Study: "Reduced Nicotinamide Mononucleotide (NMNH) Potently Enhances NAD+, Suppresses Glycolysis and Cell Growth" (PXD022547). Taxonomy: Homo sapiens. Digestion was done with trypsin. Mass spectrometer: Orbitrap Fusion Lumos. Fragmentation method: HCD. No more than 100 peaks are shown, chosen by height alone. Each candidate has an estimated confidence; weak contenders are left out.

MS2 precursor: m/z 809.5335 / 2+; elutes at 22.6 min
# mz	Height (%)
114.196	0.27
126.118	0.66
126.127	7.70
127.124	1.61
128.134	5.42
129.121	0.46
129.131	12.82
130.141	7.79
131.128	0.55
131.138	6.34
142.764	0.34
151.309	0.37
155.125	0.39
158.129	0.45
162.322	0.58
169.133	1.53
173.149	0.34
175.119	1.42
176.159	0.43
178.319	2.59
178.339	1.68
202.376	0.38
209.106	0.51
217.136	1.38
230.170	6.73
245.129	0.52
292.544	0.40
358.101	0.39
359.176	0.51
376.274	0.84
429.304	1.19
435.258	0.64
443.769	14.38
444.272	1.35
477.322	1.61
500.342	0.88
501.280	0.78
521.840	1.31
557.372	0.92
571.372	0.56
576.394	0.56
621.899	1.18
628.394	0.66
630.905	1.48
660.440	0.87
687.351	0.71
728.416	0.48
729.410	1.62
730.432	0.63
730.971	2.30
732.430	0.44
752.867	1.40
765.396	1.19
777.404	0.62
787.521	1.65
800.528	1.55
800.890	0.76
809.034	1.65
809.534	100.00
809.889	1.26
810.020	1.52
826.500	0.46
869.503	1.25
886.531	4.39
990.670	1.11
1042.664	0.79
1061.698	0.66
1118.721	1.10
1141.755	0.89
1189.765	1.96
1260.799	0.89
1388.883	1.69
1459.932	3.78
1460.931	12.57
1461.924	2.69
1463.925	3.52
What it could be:
  (+229.16)-KAAGAGK(+229.16)VTK(+229.16), 0.70
  K(+229.16)AAGAGK(+229.16)VTK(+229.16), 0.25
Positional isomers that this scan does not fully resolve.
Measured neutral mass: 1617.052 Da
Fragment matches (top candidate):
* 126.118 = reporter
* 126.127 = reporter
* 127.124 = reporter
* 128.134 = reporter
* 129.131 = reporter
* 130.141 = reporter
* 131.138 = reporter
* 230.170 = cleaved tag
* 376.274 = y1
* 429.304 = b2
* 477.322 = y2
* 500.342 = b3
* 521.840 = b7²⁺
* 571.372 = b8²⁺
* 576.394 = y3
* 621.899 = b9²⁺
* 628.394 = b5
* 630.905 = y9²⁺
* 800.528 = p-H2O²⁺
* 809.534 = p²⁺
* 990.670 = y5
* 1042.664 = b7
* 1061.698 = y6
* 1118.721 = y7
* 1141.755 = b8
* 1189.765 = y8
* 1260.799 = y9